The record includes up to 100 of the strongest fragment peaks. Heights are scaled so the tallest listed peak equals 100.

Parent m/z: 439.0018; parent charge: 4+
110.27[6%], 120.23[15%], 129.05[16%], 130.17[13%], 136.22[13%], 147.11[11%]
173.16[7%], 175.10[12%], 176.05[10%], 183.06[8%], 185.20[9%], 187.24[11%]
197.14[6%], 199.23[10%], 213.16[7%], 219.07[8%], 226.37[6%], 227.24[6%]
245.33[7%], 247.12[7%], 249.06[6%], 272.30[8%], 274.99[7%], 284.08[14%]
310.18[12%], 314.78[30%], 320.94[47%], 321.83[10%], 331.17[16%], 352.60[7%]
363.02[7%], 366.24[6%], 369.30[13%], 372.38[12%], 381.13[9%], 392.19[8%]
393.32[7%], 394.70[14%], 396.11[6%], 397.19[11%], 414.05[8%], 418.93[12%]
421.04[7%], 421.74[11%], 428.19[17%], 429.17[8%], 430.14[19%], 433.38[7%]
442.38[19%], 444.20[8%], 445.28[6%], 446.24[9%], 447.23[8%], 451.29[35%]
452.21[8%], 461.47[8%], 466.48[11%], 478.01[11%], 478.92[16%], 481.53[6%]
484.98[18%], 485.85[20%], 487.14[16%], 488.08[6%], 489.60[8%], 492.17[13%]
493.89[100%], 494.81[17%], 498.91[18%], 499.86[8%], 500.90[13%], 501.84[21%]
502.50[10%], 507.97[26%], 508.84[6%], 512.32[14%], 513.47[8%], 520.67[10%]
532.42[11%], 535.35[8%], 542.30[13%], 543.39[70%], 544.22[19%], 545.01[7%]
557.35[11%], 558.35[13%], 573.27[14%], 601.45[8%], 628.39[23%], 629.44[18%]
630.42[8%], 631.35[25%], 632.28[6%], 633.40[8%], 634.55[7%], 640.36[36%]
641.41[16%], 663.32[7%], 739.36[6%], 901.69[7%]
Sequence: SGTRKEELLVPPDALK
Estimated confidence: very strong, 99%
Intensity explained: 28%
Protein: Transcription termination factor Rho (rho, A0A2N9AUW6)
Species: Methylorubrum extorquens
Stretches of unproven order: S1-E7, A14-L15
Fragment matches: 129.05 (y1-H2O); 147.11 (y1); 272.30 (y5++); 320.94 (y6++); 331.17 (y3); 394.70 (b7++); 446.24 (y4); 451.29 (b8++); 498.91 (b9-H2O++ or b14+++); 507.97 (b9++); 512.32 (b5-H2O); 543.39 (y5); 544.22 (y5 M+1); 557.35 (b10++); 640.36 (y6); 641.41 (y6 M+1); 739.36 (y7)

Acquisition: The sample was obtained from Methylorubrum extorquens PA1. Recorded for this sample: strain: PA1; material: bacterial cells; setting: in planta (Arabidopsis thaliana phyllosphere). The proteins had been digested by trypsin. Instrument and fragmentation method: Orbitrap Fusion, HCD. Fragment m/z values are accurate only to about 0.5.